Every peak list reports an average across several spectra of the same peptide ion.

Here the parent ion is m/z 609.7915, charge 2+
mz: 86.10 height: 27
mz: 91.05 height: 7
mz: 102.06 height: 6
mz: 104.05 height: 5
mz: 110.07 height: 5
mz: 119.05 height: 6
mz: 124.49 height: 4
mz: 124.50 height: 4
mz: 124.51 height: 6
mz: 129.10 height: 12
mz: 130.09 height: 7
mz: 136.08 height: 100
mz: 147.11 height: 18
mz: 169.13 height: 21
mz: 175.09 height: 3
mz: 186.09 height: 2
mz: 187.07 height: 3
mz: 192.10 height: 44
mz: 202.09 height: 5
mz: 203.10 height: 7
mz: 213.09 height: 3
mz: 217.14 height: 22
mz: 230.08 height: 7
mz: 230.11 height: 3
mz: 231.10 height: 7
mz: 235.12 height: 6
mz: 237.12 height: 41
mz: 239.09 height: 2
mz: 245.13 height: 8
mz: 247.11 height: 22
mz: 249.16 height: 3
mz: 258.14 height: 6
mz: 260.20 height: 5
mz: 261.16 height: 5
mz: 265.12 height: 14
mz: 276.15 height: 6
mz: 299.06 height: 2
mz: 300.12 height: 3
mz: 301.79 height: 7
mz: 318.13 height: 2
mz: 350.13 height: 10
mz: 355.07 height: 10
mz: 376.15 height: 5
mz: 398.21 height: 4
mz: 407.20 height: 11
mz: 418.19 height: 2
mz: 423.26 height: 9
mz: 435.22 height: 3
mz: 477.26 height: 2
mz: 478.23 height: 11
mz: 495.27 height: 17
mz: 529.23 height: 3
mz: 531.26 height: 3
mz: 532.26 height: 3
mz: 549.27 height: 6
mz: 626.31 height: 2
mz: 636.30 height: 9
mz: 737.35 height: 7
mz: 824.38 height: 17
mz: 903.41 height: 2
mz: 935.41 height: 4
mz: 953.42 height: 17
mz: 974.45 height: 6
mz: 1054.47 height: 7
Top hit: IMANYMPHNK (0.99)
PTMs: none; Elemental formula: C53H83N15O14S2; Theoretical neutral mass: 1217.5685 Da; Bond coverage: 7 of 9; Taxon: Escherichia coli; Order taken from the database: I1-M2, N4-Y5
Fragment matches:
mz: 86.10 height: 27 ann: L/I immonium
mz: 91.05 height: 7 ann: ?
mz: 102.06 height: 6 ann: ?
mz: 104.05 height: 5 ann: M immonium
mz: 110.07 height: 5 ann: H immonium
mz: 119.05 height: 6 ann: ?
mz: 124.49 height: 4 ann: ?
mz: 124.50 height: 4 ann: ?
mz: 124.51 height: 6 ann: ?
mz: 129.10 height: 12 ann: y1-18
mz: 130.09 height: 7 ann: y1-17
mz: 136.08 height: 100 ann: Y immonium
mz: 147.11 height: 18 ann: y1
mz: 169.13 height: 21 ann: ?
mz: 175.09 height: 3 ann: ?
mz: 186.09 height: 2 ann: ?
mz: 187.07 height: 3 ann: ?
mz: 192.10 height: 44 ann: ?
mz: 202.09 height: 5 ann: ?
mz: 203.10 height: 7 ann: ?
mz: 213.09 height: 3 ann: ?
mz: 217.14 height: 22 ann: a2
mz: 230.08 height: 7 ann: ?
mz: 230.11 height: 3 ann: ?
mz: 231.10 height: 7 ann: ?
mz: 235.12 height: 6 ann: ?
mz: 237.12 height: 41 ann: ?
mz: 239.09 height: 2 ann: ?
mz: 245.13 height: 8 ann: b2
mz: 247.11 height: 22 ann: ?
mz: 249.16 height: 3 ann: ?
mz: 258.14 height: 6 ann: ?
mz: 260.20 height: 5 ann: ?
mz: 261.16 height: 5 ann: y2
mz: 265.12 height: 14 ann: ?
mz: 276.15 height: 6 ann: ?
mz: 299.06 height: 2 ann: ?
mz: 300.12 height: 3 ann: ?
mz: 301.79 height: 7 ann: ?
mz: 318.13 height: 2 ann: ?
mz: 350.13 height: 10 ann: ?
mz: 355.07 height: 10 ann: ?
mz: 376.15 height: 5 ann: ?
mz: 398.21 height: 4 ann: y3
mz: 407.20 height: 11 ann: ?
mz: 418.19 height: 2 ann: ?
mz: 423.26 height: 9 ann: ?
mz: 435.22 height: 3 ann: ?
mz: 477.26 height: 2 ann: y4-18
mz: 478.23 height: 11 ann: ?
mz: 495.27 height: 17 ann: y4
mz: 529.23 height: 3 ann: internal YMPH
mz: 531.26 height: 3 ann: ?
mz: 532.26 height: 3 ann: ?
mz: 549.27 height: 6 ann: ?
mz: 626.31 height: 2 ann: y5
mz: 636.30 height: 9 ann: ?
mz: 737.35 height: 7 ann: ?
mz: 824.38 height: 17 ann: ?
mz: 903.41 height: 2 ann: y7
mz: 935.41 height: 4 ann: ?
mz: 953.42 height: 17 ann: ?
mz: 974.45 height: 6 ann: y8
mz: 1054.47 height: 7 ann: ?

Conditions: Organism: Escherichia coli. The method of fragmentation was HCD.